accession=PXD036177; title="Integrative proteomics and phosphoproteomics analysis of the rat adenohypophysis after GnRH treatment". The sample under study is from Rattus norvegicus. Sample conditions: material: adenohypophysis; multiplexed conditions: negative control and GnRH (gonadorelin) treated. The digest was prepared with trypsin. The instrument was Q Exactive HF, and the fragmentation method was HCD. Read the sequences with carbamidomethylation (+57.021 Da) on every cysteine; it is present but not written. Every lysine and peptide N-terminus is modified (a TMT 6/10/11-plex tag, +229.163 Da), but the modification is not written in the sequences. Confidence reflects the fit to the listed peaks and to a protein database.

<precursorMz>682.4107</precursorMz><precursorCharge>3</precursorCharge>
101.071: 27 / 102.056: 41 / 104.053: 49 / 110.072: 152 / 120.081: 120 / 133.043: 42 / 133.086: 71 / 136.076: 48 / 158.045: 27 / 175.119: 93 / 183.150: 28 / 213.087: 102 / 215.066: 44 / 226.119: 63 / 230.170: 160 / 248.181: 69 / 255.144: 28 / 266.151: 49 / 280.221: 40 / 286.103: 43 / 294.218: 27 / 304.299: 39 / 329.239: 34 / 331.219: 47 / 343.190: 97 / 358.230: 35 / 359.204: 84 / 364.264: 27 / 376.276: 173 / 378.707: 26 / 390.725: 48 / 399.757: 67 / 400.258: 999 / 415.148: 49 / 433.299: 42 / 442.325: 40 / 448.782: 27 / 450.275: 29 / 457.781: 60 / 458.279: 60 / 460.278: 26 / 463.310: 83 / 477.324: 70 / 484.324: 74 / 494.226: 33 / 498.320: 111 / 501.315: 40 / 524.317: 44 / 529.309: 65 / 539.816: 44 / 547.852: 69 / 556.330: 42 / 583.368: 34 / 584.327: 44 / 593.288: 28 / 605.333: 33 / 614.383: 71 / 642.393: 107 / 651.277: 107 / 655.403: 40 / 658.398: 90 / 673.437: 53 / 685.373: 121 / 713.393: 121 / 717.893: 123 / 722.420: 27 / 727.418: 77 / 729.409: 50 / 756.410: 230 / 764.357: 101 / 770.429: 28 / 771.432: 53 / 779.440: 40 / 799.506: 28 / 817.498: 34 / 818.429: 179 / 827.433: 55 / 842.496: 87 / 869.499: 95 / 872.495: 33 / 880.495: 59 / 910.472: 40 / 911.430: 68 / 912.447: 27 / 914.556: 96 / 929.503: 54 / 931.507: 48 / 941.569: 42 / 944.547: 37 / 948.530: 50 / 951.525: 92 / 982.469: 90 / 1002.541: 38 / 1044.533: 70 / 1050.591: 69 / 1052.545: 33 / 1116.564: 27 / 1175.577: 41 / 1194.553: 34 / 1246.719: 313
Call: KPDPVVATGSSLFLR
Estimated confidence: 99%
Modifications: only the fixed ones
Molecular formula: C88[13C]8H159N21[15N]2O25
Monoisotopic mass: 2044.2087 Da
Mass error: +0.8 ppm
Explained intensity: 31%
Protein match: Metalloendopeptidase (Tll2, F1M280)
Species: Rattus norvegicus
Residues whose order the peaks leave open: P2-D3, S10-L14
Assignments:
120.08: imm. F
175.12: y1
230.17: whole tag
294.22: b1^2
400.26: b3^2
448.78: b4^2
498.32: b5^2
547.85: b6^2
583.37: b7^2
722.42: y6
779.44: y7
799.51: b3
880.50: y8
951.53: y9
1050.59: y10
1246.72: y12
Likely interfering peptide: LVTDCIAAM[+15.9949]NPDNVLR, 3+, precursor 683.02. Ions: b2 442.33, y4 501.32, b4 658.40, y6 713.39, b5 818.43, y7 827.43, b6 931.51